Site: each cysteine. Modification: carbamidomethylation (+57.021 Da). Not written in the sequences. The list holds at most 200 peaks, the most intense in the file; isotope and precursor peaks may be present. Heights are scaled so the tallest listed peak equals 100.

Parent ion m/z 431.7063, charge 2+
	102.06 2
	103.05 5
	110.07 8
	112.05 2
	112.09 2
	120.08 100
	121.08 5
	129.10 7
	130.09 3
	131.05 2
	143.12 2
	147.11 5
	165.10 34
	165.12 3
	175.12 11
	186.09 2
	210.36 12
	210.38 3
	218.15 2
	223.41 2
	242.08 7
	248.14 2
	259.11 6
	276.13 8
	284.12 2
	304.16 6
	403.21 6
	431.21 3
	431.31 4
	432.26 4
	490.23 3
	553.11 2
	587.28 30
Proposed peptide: FQPGEER (strong)
PTMs: none
Formula: C37H55N11O13
Protein's organism: Cupriavidus necator
Peak labels:
* 120.08 = imm(F)
* 587.28 = y5
* 175.12 = y1
* 276.13 = b2
* 304.16 = y2
* 259.11 = b2-17
* 121.08 = imm(F) iso1
* 490.23 = y4
* 112.09 = imm(R-17)
* 284.12 = internal-PGE
* 102.06 = imm(E)
* 248.14 = a2

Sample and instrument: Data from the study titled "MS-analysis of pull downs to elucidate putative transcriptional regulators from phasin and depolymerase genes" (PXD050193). The origin of the sample is Cupriavidus necator H16. The sample: strain: Re2058/pCB113 (derived from H16); material: promoter pull-down eluate from crude protein extract; medium: mineral salts medium with canola oil and urea; treatment: promoter DNA pull-down. Proteolysis was carried out with trypsin. Note that the instrument was Q Exactive HF. The software merged each recognised isotope cluster into one peak at charge 1.